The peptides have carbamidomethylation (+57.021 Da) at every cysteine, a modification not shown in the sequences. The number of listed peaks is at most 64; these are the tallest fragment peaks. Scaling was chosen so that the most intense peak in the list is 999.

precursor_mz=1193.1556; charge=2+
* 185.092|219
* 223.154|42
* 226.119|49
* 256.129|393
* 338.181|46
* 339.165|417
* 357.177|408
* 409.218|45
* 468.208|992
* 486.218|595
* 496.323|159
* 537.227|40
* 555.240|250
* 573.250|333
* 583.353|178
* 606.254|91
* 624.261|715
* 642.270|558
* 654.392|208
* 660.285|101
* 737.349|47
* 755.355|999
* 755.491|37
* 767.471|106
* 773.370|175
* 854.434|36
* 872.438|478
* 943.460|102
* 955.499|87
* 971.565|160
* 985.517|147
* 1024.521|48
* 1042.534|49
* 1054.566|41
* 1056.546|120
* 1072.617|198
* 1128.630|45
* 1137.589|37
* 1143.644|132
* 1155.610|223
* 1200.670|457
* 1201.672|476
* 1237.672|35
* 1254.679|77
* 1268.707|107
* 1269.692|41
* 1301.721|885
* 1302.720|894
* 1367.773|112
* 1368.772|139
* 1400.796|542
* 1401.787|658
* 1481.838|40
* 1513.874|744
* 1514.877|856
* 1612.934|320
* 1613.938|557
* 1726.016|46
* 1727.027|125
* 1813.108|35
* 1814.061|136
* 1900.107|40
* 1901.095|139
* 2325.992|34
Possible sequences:
* [Acetyl]-AAATESSLVLVTGATGFIASHIVK	almost certain
Mods: acetylation on the N-terminus
Precursor error: +0.6 ppm
Bond coverage: 18 of 23
Protein's organism: Mytilus edulis
Precursor neutral mass: 2384.297 Da
Residues the ladder does not order: A1-A2, G16-F17, H21-K24
Peak labels: 496.323 = y4, 583.353 = y5, 654.392 = y6, 767.471 = y7, 971.565 = y9, 1072.617 = y10, 1143.644 = y11, 1200.670 = y12, 1301.721 = y13, 1400.796 = y14, 1513.874 = y15, 1612.934 = y16, 1726.016 = y17, 1900.107 = y19, 185.092 = b2, 256.129 = b3, 357.177 = b4, 486.218 = b5, 573.250 = b6, 660.285 = b7, 773.370 = b8, 872.438 = b9, 985.517 = b10, 339.165 = b4-H2O, 468.208 = b5-H2O, 555.240 = b6-H2O, 642.270 = b7-H2O, 755.355 = b8-H2O, 338.181 = internal SHI, 409.218 = internal IASH, 1201.672 = y12 M+1, 1302.720 = y13 M+1, 1401.787 = y14 M+1, 1514.877 = y15 M+1, 1613.938 = y16 M+1

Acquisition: The biological source of the sample is Mytilus edulis. The peptides result from digestion with trypsin. MS used: Q Exactive.